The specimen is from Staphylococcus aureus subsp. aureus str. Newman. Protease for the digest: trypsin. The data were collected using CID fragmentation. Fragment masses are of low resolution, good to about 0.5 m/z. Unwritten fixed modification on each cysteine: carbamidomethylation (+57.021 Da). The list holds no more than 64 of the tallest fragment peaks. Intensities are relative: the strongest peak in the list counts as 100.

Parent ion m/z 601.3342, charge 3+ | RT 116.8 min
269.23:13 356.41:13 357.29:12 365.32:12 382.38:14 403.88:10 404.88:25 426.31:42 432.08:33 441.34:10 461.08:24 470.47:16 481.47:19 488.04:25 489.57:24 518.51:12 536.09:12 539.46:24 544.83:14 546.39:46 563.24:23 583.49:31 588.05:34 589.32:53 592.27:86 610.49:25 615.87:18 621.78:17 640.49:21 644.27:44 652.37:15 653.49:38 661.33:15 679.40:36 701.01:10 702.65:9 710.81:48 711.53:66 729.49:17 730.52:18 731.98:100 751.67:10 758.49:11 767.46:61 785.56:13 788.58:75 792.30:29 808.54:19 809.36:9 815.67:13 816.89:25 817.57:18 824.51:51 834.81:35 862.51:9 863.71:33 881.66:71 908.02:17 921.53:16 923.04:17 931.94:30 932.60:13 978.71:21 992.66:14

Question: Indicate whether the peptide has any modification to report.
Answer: Yes, the following: a heavy SILAC label on K1 and a heavy SILAC label on K16.

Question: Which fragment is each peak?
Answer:
269.23  y2
356.41  y6++
365.32  y3-NH3
382.38  y3
441.34  y8++
481.47  y4
546.39  b10++
588.05  b11-H2O++
610.49  y5
661.33  b12++ or b6-H2O
679.40  b6
710.81  b13++
711.53  y6
767.46  b14++
815.67  b15-H2O++
824.51  y7 or b15++
881.66  y8
921.53  b8
978.71  b9

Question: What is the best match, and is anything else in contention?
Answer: K(+8.01)AQEDVLEGLTEVLNK(+8.01)
Conf.: confident
Other possibilities: none

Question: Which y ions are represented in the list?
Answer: y2, y3, y4, y5, y6 and y8.